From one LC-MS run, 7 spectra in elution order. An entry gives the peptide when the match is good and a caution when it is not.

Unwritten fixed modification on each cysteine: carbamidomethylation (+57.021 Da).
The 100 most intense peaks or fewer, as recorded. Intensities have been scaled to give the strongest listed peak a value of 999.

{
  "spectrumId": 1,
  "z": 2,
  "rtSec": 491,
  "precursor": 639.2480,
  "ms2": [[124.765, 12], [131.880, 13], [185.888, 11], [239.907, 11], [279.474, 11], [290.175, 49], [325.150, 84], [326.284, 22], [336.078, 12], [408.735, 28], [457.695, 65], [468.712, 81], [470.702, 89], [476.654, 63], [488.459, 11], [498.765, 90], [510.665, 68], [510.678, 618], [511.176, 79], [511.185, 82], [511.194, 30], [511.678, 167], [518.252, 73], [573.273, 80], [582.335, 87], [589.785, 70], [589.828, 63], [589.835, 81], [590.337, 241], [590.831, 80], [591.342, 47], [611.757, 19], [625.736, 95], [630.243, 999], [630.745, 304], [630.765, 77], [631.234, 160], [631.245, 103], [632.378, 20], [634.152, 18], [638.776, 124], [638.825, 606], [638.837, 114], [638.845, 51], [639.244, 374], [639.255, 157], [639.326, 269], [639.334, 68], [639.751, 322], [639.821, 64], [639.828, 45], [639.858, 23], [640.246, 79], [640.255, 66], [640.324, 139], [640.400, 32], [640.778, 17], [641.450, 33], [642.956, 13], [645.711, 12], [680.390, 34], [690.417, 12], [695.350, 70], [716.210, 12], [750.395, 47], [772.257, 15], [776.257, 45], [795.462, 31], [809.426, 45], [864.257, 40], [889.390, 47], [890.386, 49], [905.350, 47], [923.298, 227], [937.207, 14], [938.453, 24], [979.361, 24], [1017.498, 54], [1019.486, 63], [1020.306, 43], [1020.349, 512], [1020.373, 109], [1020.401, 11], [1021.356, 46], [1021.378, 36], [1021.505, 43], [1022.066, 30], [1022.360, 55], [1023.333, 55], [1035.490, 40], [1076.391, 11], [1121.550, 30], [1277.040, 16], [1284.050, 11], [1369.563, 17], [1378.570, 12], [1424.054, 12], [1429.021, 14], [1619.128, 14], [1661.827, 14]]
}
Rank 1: EKPY(ph)TCEDR
Confidence: likely, 70%
Not ruled out: anything else [long shot, 30%]
Assignments: precursor-H2O^2+ 630.243 | y7^2+ 510.678 | y7 1020.349 | precursor^2+ 639.244 | precursor-H2O^2+ M+1 630.745 | y6 923.298 | precursor-H2O^2+ M+2 631.245 | y7^2+ M+1 511.185 | y7^2+ M+1 511.176 | y7 M+1 1021.356

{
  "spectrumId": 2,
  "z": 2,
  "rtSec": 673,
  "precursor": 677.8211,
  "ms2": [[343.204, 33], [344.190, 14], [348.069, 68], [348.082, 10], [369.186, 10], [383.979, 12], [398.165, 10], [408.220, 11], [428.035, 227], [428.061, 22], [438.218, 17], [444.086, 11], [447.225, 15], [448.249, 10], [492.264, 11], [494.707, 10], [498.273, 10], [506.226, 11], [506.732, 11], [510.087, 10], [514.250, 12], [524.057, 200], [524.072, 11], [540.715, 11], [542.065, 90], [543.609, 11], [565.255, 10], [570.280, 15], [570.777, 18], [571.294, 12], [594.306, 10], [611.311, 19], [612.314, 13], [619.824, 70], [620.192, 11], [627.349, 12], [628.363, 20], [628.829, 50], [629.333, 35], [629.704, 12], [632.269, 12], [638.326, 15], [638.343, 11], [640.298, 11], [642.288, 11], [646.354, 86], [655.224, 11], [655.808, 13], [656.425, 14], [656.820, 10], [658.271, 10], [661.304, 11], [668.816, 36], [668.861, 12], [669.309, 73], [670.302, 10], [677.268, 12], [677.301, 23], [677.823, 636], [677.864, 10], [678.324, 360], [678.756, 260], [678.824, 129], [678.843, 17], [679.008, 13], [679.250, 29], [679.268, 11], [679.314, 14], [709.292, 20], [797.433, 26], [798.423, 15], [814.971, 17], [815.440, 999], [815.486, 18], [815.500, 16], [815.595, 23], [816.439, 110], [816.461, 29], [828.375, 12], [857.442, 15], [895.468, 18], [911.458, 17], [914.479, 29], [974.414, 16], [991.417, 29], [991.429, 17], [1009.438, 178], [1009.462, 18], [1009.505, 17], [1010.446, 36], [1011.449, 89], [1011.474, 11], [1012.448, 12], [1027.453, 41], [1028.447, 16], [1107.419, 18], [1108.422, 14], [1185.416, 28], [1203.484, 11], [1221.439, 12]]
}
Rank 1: TNKPS(ph)TPTTATR
Confidence: toss-up, 45%
Not ruled out: TNKPST(ph)PTTATR [toss-up, 40%]
Same sequence; the site is what is uncertain.
Species: Homo sapiens
Assignments (best match): precursor^2+ 677.823 | precursor^2+ M+1 678.324 | precursor^2+ M+2 678.824 | y9 1011.449 | y6 646.354 | precursor-NH3^2+ 669.309 | precursor-H3PO4^2+ 628.829 | precursor-H2O^2+ 668.816 | precursor-H3PO4^2+ M+1 629.333 | b9-NH3 991.417 | b6 709.292 | b6-H3PO4 611.311 | y10^2+ M+1 570.777 | y10^2+ 570.280 | b3 344.190 | b6-H3PO4 M+1 612.314 | y9 M+1 1012.448 | y9^2+ 506.226 | y9^2+ M+1 506.732 | y4 448.249

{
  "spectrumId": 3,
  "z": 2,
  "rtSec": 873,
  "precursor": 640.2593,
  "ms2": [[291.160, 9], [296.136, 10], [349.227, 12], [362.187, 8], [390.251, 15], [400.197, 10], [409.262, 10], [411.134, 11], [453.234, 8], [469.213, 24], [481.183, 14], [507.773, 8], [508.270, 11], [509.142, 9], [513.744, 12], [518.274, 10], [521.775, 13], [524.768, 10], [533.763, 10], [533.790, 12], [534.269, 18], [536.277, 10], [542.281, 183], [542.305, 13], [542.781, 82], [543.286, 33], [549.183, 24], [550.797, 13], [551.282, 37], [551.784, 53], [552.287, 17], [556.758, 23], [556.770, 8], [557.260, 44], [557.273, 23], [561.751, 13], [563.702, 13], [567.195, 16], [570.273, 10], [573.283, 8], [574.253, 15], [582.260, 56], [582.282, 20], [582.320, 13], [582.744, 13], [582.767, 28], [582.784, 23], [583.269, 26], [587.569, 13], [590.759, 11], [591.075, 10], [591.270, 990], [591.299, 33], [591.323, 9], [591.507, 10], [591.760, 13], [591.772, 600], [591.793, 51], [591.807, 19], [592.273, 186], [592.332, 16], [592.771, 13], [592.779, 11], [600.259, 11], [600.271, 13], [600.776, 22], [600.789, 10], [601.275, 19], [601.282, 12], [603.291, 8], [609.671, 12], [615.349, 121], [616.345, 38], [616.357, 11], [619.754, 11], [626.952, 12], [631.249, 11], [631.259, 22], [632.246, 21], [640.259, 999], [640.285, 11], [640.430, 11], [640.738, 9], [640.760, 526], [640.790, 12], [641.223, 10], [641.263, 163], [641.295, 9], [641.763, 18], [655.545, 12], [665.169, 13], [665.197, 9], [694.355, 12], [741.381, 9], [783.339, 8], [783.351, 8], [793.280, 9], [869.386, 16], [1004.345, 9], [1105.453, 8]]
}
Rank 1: S(ph)SRSS(ph)PELTR
Confidence: likely, 75%
Not ruled out: SS(ph)RSS(ph)PELTR [long shot, 10%]; anything else [long shot, 15%]
Same sequence; the site is what is uncertain.
Species: Homo sapiens
Assignments (best match): precursor^2+ 640.259 | precursor-H3PO4^2+ 591.270 | y5 615.349 | y9^2+ 556.758 | b5-H3PO4 567.195 | y7 869.386 | b5 665.169 | y5 M+1 616.357 | b3 411.134 | precursor-H2O^2+ 631.249 | b4-H3PO4 400.197 | b7-H3PO4 793.280 | b8 1004.345 | y9-H3PO4^2+ 507.773

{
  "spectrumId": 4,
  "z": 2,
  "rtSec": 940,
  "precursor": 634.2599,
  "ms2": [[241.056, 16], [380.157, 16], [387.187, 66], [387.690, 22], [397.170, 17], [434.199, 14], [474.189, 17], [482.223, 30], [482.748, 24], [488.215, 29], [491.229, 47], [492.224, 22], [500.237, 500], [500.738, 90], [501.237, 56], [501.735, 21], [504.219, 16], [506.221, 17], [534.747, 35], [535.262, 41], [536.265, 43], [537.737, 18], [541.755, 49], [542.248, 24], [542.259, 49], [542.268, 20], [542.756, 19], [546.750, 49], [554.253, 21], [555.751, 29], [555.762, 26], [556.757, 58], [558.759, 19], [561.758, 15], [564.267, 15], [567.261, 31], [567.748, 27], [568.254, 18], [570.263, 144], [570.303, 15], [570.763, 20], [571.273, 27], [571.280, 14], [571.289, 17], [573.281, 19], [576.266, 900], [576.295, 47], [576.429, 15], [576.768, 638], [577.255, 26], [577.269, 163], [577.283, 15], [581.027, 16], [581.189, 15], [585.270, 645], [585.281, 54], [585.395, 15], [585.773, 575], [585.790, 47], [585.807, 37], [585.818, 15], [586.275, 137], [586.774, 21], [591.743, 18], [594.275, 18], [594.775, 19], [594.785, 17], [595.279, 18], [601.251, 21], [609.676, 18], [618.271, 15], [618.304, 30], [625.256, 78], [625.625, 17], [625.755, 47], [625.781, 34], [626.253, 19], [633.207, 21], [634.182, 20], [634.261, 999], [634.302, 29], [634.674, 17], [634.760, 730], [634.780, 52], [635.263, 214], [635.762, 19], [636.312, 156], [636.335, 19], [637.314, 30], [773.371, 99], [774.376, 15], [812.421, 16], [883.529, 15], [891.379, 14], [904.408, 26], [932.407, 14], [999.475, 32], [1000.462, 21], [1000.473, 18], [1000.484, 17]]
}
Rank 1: ST(ph)PEHTWSSR
Confidence: near certain, 98%
Error: +1.7 ppm
Species: Homo sapiens
Stretches of unproven order: S1-T2, P3-E4, W7-R10
Assignments: precursor^2+ 634.261 | precursor^2+ M+1 634.760 | precursor-H3PO4^2+ 585.270 | precursor-H3PO4^2+ M+1 585.773 | y8^2+ 500.237 | precursor^2+ M+2 635.263 | y5 636.312 | y6 773.371 | y8^2+ M+1 500.738 | precursor-H2O^2+ 625.256 | y6^2+ 387.187 | y8^2+ M+2 501.237 | y9-H3PO4^2+ M+1 542.259 | y9-H3PO4^2+ 541.755 | y8-H2O^2+ 491.229 | precursor-H2O^2+ M+1 625.755 | y4 535.262 | y8 999.475 | y5-H2O 618.304 | y5 M+1 637.314 | y6^2+ M+1 387.690 | y8^2+ M+3 501.735 | precursor-H2O^2+ M+2 626.253 | precursor^2+ M+3 635.762 | y9-H3PO4^2+ M+2 542.756 | y8 M+1 1000.473 | y8 M+1 1000.484 | b4-H3PO4 397.170 | a2 241.056 | y6 M+1 774.376

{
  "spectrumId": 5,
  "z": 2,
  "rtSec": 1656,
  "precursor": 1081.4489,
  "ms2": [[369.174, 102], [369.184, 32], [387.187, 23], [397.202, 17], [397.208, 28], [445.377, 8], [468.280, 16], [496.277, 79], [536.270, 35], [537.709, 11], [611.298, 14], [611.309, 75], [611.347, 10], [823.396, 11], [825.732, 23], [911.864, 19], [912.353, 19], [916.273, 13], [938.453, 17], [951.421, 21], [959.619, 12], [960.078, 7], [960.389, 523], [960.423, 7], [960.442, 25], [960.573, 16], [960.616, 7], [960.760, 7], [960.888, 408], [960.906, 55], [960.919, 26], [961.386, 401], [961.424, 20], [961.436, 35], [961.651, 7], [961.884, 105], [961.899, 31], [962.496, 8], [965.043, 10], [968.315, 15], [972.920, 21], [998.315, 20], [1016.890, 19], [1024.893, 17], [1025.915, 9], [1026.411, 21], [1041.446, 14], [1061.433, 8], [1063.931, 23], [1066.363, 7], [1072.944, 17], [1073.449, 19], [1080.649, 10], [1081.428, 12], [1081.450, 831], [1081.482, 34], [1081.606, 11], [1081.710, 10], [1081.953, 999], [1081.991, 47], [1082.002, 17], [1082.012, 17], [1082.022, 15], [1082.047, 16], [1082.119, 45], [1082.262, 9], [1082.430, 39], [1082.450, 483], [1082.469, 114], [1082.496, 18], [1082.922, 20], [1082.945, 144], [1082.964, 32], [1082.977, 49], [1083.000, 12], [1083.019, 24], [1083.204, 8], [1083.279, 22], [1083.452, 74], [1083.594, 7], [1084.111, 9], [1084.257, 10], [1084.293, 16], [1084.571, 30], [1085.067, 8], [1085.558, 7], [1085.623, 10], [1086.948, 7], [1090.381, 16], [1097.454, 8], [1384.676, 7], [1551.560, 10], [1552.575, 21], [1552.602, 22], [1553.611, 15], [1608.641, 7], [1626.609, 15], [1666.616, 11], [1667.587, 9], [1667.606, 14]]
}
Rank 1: IEPGVDPDDTY(ph)NETPYEK
Confidence: toss-up, 55%
Not ruled out: IEPGVDPDDTYNET(ph)PYEK [long shot, 30%]; IEPGVDPDDT(ph)YNETPYEK [long shot, 10%]
Same sequence; the site is what is uncertain.
Species: Homo sapiens
Assignments (best match): precursor^2+ 1081.450 | y16^2+ 960.389 | internal PGVD 369.174 | b5 496.277 | y4 536.270 | b4 397.208 | y15^2+ 911.864 | precursor-NH3^2+ M+1 1073.449 | precursor-NH3^2+ 1072.944 | y17^2+ 1024.893 | a5 468.280 | b14 1626.609 | y13 M+1 1667.606 | b6 611.298 | b8 823.396 | y13 1666.616 | y12 1551.560 | b14-H2O 1608.641

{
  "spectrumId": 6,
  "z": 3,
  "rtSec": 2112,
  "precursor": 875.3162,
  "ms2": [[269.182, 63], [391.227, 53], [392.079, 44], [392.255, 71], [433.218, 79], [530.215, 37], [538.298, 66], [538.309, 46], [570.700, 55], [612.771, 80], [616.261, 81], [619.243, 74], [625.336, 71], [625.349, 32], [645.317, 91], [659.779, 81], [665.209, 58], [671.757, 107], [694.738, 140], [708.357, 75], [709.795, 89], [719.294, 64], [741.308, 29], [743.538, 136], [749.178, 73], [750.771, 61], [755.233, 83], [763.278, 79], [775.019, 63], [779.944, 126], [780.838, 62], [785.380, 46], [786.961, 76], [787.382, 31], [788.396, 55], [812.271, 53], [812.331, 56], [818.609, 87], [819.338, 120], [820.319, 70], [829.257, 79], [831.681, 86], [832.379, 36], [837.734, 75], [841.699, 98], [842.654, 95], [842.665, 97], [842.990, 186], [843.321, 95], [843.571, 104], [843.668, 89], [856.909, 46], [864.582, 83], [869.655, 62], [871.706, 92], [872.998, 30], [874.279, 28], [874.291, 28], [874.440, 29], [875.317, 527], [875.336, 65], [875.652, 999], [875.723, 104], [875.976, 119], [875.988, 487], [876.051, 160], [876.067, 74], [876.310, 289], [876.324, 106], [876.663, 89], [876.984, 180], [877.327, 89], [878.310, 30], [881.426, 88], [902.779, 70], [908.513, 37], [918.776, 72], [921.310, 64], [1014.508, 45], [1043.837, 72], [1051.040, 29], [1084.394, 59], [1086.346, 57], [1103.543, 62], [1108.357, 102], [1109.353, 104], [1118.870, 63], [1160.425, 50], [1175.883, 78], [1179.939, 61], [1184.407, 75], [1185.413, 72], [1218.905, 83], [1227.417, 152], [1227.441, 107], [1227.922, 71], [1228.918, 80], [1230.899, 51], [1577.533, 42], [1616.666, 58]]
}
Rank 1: AVSGY(ph)QSHDDSSDNS(ph)ECSFPFK
Confidence: long shot, 30%
Not ruled out: AVSGYQS(ph)HDDSSDNS(ph)ECSFPFK [long shot, 10%]; AVSGY(ph)QSHDDSS(ph)DNSECSFPFK [long shot, 5%]; AVSGY(ph)QSHDDS(ph)SDNSECSFPFK [long shot, 5%]; anything else [toss-up, 50%]
Same sequence; the site is what is uncertain.
Assignments (best match): precursor^3+ M+1 875.652 | precursor^3+ 875.317 | precursor^3+ M+2 875.988 | precursor-H3PO4^3+ M+1 842.990 | y20^2+ 1227.417 | b11 1227.441 | b19-H2O^2+ 1108.357 | precursor-H3PO4^3+ M+2 843.321 | precursor-H3PO4^3+ 842.654 | y20^3+ 818.609 | y20-NH3^2+ 1218.905 | b14-H2O^2+ 763.278 | b18^2+ 1043.837 | y20^2+ M+1 1227.922 | y5 625.336 | y4 538.298 | precursor-NH3^3+ 869.655 | b10^2+ 570.700 | y3 391.227 | b21-NH3^2+ 1230.899 | y6 785.380

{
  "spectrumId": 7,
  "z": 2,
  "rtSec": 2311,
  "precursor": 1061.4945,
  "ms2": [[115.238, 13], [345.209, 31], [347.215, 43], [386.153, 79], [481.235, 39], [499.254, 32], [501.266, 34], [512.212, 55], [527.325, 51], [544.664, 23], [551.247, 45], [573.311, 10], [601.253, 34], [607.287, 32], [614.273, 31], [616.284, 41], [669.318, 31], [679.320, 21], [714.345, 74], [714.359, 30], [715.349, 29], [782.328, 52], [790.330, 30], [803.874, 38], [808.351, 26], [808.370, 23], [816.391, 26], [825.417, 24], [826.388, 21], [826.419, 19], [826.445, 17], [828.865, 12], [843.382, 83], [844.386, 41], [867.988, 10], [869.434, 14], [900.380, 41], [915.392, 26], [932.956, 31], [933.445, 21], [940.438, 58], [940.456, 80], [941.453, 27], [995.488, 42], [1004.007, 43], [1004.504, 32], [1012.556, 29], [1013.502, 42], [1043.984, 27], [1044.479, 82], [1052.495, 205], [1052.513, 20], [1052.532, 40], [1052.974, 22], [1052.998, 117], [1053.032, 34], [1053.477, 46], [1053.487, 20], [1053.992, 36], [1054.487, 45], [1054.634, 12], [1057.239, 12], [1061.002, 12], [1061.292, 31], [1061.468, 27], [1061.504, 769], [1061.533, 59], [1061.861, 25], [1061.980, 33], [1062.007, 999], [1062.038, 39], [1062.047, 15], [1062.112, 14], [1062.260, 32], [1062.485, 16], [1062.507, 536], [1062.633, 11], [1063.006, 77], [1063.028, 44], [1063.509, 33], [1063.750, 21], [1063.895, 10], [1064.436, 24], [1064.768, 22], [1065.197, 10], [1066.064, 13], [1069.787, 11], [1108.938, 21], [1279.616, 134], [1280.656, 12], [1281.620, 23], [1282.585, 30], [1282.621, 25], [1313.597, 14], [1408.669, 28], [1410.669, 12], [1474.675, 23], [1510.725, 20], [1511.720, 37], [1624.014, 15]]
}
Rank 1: QEQINTEPLEDTVLS(ph)PTK
Confidence: very likely, 90%
Error: -6.3 ppm
Species: Homo sapiens
Stretches of unproven order: Q1-E2, Q3-I4, N5-T6, L9-D11, T12-L14, P16-K18
Assignments: precursor^2+ 1061.504 | precursor-H2O^2+ 1052.495 | y11 1279.616 | b7 843.382 | b6 714.345 | b8 940.438 | y4 512.212 | y5-H3PO4 527.325 | precursor-NH3^2+ M+1 1053.477 | b7 M+1 844.386 | b4-H2O 481.235 | y14-NH3^2+ 803.874 | y5-H2O 607.287 | b4 499.254 | y3 345.209 | y16^2+ 932.956 | b6 M+1 715.349 | y12 1408.669 | y7 825.417 | precursor-NH3^2+ 1052.974 | y7 M+1 826.419

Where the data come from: This one is from Homo sapiens. Lysate digested with EasyPep Mini kit; phosphopeptides enriched with High-Select TiO2 kit; LC-MS/MS. Sample conditions: strain: HEK293T; material: cell lysate; extract: TiO2 phosphopeptide enrichment. The proteins had been digested by trypsin.